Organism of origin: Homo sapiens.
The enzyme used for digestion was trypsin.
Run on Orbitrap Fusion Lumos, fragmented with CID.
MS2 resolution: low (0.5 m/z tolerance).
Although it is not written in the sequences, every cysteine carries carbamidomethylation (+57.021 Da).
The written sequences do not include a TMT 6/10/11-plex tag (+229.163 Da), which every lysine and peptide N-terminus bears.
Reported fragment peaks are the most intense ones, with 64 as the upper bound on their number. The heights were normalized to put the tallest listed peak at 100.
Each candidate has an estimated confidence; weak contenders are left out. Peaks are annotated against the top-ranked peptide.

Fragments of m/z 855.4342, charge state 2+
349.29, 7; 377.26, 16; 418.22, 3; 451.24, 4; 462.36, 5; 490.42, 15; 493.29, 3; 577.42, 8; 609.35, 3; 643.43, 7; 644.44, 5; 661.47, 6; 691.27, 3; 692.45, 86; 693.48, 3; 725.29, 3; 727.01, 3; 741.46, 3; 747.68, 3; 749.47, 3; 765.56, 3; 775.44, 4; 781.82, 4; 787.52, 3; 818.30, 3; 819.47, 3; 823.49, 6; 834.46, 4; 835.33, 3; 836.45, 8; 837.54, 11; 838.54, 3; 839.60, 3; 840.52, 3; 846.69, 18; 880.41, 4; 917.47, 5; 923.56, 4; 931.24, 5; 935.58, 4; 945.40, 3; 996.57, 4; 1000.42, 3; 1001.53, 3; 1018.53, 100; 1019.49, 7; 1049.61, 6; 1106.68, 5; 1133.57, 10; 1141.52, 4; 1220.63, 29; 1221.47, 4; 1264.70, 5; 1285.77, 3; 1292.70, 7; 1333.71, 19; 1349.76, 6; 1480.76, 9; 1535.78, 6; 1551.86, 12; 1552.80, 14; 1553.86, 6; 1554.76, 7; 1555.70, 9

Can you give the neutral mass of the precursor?
1708.854 Da, i.e. (m/z − 1.00728) × 2.

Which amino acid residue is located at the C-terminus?
R (arginine).

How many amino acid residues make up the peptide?
The peptide is 13 residues long.

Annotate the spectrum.
418.22 is y3 +GWR; 661.47 is y5 +GW; 775.44 is y6 +N; 1018.53 is y9 +GSV; 1133.57 is y10 +D; 1220.63 is y11 +S; 1333.71 is y12 +I; 377.26 is b1 +F; 490.42 is b2 +I; 577.42 is b3 +S; 692.45 is b4 +D; 749.47 is b5 +G; 836.45 is b6 +S; 935.58 is b7 +V; 1049.61 is b8 +N; 1106.68 is b9 +G; 1292.70 is b10 +W; 1349.76 is b11 +G; 1535.78 is b12 +W; 643.43 is y5-H2O; 1001.53 is y9-NH3; 917.47 is b7-H2O; 349.29 is a1; 462.36 is a2; 1264.70 is a10; 846.69 is precursor-H2O(2+); 693.48 is b4 iso1; 1019.49 is y9 iso1; 1221.47 is y11 iso1

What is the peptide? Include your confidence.
* FISDGSVNGWGWR - confident

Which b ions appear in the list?
b1, b2, b3, b4, b5, b6, b7, b8, b9, b10, b11 and b12.